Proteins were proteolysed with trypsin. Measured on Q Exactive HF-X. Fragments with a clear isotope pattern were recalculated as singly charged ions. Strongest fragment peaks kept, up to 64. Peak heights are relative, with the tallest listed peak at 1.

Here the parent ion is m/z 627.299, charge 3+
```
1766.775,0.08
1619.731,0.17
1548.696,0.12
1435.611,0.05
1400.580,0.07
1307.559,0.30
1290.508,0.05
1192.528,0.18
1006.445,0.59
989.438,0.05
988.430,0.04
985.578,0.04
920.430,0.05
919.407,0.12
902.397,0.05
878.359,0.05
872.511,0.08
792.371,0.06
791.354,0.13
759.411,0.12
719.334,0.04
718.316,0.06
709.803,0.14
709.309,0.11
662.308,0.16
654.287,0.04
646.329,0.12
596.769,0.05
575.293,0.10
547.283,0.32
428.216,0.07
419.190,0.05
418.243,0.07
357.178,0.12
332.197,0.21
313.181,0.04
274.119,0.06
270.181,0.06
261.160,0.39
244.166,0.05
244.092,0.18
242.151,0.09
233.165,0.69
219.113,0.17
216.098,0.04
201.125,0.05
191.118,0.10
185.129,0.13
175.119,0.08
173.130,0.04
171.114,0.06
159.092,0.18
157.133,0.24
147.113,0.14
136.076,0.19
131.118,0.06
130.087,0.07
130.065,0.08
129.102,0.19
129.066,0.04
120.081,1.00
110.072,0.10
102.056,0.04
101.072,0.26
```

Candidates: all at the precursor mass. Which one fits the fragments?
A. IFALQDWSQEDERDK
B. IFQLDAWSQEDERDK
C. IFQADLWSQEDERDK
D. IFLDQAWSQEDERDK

A; IFALQDWSQEDERDK. In terms of matched b and y ions, the counts are 18 for A, 12 for B, 13 for C and 12 for D.

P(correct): 0.99
Peak assignments: 101.07: immonium Q; 102.06: immonium E; 120.08: immonium F; 129.10: y(1)-H2O; 130.09: y(1)-NH3; 147.11: y(1); 157.13: int AL-CO; 159.09: immonium W; 185.13: int AL; 191.12: int FA-CO; 216.10: int SQ; 219.11: int FA; 233.17: a(2); 242.15: int LQ; 244.09: int QD; 261.16: b(2); 274.12: int WS; 332.20: b(3); 357.18: int LQD; 418.24: y(3); 428.22: int ALQD; 547.28: y(4); 596.77: y(9)++; 654.29: y(10)++; 662.31: y(5); 709.31: y(11)-H2O++; 709.80: y(11)-NH3++; 718.32: y(11)++; 791.35: y(6); 902.40: y(7)-NH3; 919.41: y(7); 988.43: y(8)-H2O; 989.44: y(8)-H2O isotope; 1006.45: y(8); 1192.53: y(9); 1290.51: y(10)-NH3; 1307.56: y(10); 1435.61: y(11); 1548.70: y(12); 1619.73: y(13); 1766.78: y(14)